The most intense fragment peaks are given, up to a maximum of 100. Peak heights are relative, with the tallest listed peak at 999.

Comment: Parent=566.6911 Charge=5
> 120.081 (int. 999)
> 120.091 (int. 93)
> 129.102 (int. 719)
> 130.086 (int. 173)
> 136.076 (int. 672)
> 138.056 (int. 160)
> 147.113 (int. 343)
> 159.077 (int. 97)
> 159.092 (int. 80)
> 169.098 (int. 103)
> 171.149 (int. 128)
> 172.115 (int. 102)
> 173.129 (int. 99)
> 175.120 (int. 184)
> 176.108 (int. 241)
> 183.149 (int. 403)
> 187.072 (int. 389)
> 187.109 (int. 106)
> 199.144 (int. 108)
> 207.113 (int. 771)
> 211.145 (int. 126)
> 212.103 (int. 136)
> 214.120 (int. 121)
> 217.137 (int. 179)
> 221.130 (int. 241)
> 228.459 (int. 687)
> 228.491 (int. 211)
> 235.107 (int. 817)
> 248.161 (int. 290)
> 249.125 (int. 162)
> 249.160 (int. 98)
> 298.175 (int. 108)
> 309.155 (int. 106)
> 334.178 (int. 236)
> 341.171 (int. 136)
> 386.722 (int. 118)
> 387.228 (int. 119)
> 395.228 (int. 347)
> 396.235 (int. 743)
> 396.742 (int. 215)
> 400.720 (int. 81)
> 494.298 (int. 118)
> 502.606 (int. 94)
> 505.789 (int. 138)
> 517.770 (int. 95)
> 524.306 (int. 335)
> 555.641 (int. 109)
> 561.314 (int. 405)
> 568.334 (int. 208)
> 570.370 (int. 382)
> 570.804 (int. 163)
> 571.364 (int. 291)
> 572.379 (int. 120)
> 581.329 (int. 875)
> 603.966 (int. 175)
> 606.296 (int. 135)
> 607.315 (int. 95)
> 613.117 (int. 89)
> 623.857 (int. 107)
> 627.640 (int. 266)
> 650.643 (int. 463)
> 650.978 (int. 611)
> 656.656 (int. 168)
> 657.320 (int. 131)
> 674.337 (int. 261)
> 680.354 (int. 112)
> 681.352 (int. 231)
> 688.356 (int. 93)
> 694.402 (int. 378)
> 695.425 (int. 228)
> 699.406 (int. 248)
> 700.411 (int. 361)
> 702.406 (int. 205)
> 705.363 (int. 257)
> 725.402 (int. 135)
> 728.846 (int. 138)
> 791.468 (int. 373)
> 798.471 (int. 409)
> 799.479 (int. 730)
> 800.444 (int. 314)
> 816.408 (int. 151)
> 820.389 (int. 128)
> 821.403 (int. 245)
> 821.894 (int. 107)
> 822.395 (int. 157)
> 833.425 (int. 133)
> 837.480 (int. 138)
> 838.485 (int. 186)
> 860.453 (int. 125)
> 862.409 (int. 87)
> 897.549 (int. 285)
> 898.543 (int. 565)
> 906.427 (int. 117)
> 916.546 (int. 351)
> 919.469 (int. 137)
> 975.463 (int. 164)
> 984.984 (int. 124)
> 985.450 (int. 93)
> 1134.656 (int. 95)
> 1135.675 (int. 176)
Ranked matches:
  KGTGKEQAPLEM[+15.9949]SMHPAASAPLSVFTK: 0.50
  KGTGKEQAPLEMSM[+15.9949]HPAASAPLSVFTK: 0.50
Protein match: Transcription initiation factor TFIID subunit 2 (TAF2, Q6P1X5)
Protein positions: 1110-1136
Neutral mass: 2828.419 Da
Annotated peaks, taking the likeliest candidate:
120.081	imm. F
129.102	y1-H2O
130.086	y1-NH3
147.113	y1
169.098	b2-NH3
248.161	y2
298.175	PLS internal
334.178	SVF internal
387.228	y7-H2O²⁺
395.228	y3
396.235	y7²⁺
400.720	b8²⁺
494.298	y4
505.789	b10²⁺
581.329	y5
603.966	b17³⁺
627.640	b18³⁺
656.656	b19³⁺
694.402	y6
791.468	y7
821.403	b15²⁺
975.463	b19-H2O²⁺

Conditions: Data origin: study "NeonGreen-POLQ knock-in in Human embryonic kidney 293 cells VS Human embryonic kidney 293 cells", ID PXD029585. Sample: Homo sapiens. Pull-down of endogenously NeonGreen-tagged DNA polymerase theta (Polθ) from nuclear extracts of HEK-293T knock-in cells to identify its binding partners, compared with the same beads incubated in extracts of untagged parental HEK cells. The study addresses how Polθ repairs DNA double-strand breaks in mitosis and interacts with homologous recombination proteins; three independent experiments were analysed. Nuclear extracts (5 mg) immunoprecipitated with mNeonGreen-Trap magnetic agarose beads, on-bead trypsin/LysC digestion, C18 StageTip desalting; label-free nanoLC-MS/MS on Orbitrap Exploris 480. The peptides result from digestion with trypsin. Spectra were acquired by HCD fragmentation; the instrument was Orbitrap Exploris 480.